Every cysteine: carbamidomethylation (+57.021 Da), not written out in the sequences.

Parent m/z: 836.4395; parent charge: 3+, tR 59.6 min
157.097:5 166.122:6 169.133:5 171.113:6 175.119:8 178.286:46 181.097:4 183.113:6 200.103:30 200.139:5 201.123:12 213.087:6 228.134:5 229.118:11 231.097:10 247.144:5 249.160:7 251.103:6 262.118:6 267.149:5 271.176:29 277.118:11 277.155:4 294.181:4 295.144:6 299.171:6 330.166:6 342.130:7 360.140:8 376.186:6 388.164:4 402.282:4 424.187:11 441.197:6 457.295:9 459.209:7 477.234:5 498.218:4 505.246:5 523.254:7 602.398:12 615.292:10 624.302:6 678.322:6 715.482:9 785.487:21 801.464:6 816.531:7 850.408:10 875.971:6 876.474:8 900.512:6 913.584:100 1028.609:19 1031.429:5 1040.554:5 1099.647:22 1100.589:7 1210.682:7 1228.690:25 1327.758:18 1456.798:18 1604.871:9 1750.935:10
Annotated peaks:
402.282 y3 +VRK
602.398 y5 +SI
715.482 y6 +L
816.531 y7 +T
913.584 y8 +P
457.295 y8²⁺
1028.609 y9 +D
1099.647 y10 +A
1228.690 y11 +E
1327.758 y12 +V
1456.798 y13 +E
1750.935 y15 +FF
875.971 y15²⁺
1040.554 y18²⁺ +TEV
200.103 b3 +AAG
299.171 b4 +V
1210.682 y11-H2O
271.176 a4
157.097 int(GV)
183.113 int(LS-H2O)
201.123 int(LS)
213.087 int(DP)
228.134 int(AGV)
229.118 int(VE)
231.097 int(ET)
247.144 int(VF)
267.149 int(FF-CO)
277.118 int(FE)
295.144 int(FF)
330.166 int(VET)
342.130 int(ETE-H2O)
360.140 int(ETE)
376.186 int(EVF)
424.187 int(FFE)
459.209 int(VETE)
477.234 int(TEVF)
523.254 int(EVFF)
876.474 y15²⁺ 13C
Match: AAGVETEVFFEVEADPTLSIVRK
Assignment confidence: confident
Chemical formula: C113H179N27O37
Monoisotopic mass: 2506.2955 Da
Error: +0.5 ppm
Explained intensity: 70%
Backbone bonds with an ion: 14 of 22
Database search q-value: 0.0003
Species: Escherichia coli
Precursor neutral mass: 2506.297 Da
Order not fixed by the main ion series: A1-G3, T6-V8, S19-I20, V21-K23

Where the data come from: Sample: Escherichia coli. Sample conditions: run type: fraction series; strain: K12; material: affinity pull-down eluate from cell lysate; genotype: SPA-tagged yacL; treatment: anti-FLAG pull-down, bait YacL; extract: sulfo-SDA crosslinked tryptic peptides, peptide size exclusion fraction; fraction: SEC fraction 07. Proteolysis was carried out with trypsin. Measured on Orbitrap Fusion Lumos.